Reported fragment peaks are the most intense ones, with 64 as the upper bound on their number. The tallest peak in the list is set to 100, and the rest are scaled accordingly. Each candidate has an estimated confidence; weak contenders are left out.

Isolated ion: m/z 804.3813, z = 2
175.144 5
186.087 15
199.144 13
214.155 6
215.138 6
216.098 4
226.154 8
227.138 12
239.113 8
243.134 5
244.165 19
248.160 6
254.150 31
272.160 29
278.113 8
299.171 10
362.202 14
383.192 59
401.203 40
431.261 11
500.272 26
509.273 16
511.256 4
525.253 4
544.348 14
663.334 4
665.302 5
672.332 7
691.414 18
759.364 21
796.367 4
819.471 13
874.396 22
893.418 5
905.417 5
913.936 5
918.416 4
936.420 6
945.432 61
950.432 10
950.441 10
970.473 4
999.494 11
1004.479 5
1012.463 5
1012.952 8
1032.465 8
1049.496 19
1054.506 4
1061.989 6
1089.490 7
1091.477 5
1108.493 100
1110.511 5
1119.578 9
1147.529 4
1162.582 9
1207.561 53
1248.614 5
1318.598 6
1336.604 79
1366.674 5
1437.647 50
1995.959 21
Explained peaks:
  248.160 y(2) +TK
  362.202 y(3) +N
  509.273 y(4) +F
  672.332 y(5) +Y
  759.364 y(6) +S
  874.396 y(7) +D
  945.432 y(8) +A
  1108.493 y(9) +Y
  1207.561 y(10) +V
  1336.604 y(11) +E
  1437.647 y(12) +T
  272.160 b(2) +[Carbamidomethyl]-IT
  401.203 b(3) +E
  500.272 b(4) +V
  663.334 b(5) +Y
  936.420 b(8) +ADS
  1091.477 y(9)-NH3
  1318.598 y(11)-H2O
  254.150 b(2)-H2O
  383.192 b(3)-H2O
  918.416 b(8)-H2O
  244.165 a(2)
  216.098 internal NT
Proposed sequence: [Carbamidomethyl]-ITEVYADSYFNTK - 0.80
Observed mass: 1606.748 Da

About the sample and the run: The origin of the sample is Flavobacterium johnsoniae. Conditions of this sample: strain: CJ1827 (streptomycin-resistant derivative of ATCC 17061); material: cell lysate; medium: Casitone Yeast Extract (CYE); extract: anti-GFP co-immunoprecipitation after DSSO cross-linking. Digestion of the proteins employed trypsin. The spectra were recorded on Q Exactive Plus. These are deconvoluted peaks, so an ion of higher charge, the precursor included, can appear at its 1+ m/z.